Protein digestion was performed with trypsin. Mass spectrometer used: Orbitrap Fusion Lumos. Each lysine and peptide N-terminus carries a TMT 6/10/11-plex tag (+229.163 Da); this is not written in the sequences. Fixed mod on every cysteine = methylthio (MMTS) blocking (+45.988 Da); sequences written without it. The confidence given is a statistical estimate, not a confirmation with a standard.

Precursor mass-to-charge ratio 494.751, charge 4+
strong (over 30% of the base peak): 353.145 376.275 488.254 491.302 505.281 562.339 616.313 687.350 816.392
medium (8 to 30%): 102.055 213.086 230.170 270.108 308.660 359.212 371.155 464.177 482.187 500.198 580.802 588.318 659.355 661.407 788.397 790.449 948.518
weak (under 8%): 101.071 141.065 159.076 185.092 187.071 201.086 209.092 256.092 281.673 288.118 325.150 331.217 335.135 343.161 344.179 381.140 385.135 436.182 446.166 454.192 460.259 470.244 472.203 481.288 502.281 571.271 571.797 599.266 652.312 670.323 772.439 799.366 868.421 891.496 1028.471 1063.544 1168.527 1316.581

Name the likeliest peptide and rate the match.
EEQAEPDGTEVADK (99%)

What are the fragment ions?
376.28: y1; 491.30: y2; 562.34: y3; 281.67: y3²⁺; 661.41: y4; 790.45: y5; 891.50: y6; 948.52: y7; 1063.54: y8; 580.80: y9²⁺; 359.21: b1; 488.25: b2; 616.31: b3; 687.35: b4; 816.39: b5; 1028.47: b7; 772.44: y5-H2O; 571.80: y9-H2O²⁺; 470.24: b2-H2O; 670.32: b4-NH3; 799.37: b5-NH3; 1168.53: b9-H2O; 331.22: a1; 460.26: a2; 588.32: a3; 659.36: a4; 788.40: a5; 141.07: int(GT-H2O); 159.08: int(GT); 185.09: int(PD-CO); 187.07: int(AD); 201.09: int(AE); 213.09: int(PD); 270.11: int(PDG); 288.12: int(GTE); 371.16: int(PDGT); 500.20: int(PDGTE); 599.27: int(PDGTEV); 101.07: imm. Q; 102.06: imm. E; 230.17: tag ion

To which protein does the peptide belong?
Myosin-2 (Myh2, G3UW82), residues 373 to 386 (other genes whose proteins hold it: 5).

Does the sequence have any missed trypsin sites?
None present.

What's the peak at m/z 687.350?
The annotation at m/z 687.350 is b4, which stands for the first 4 residues (EEQA), charge 1+.

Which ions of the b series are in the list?
b1, b2, b3, b4, b5 and b7.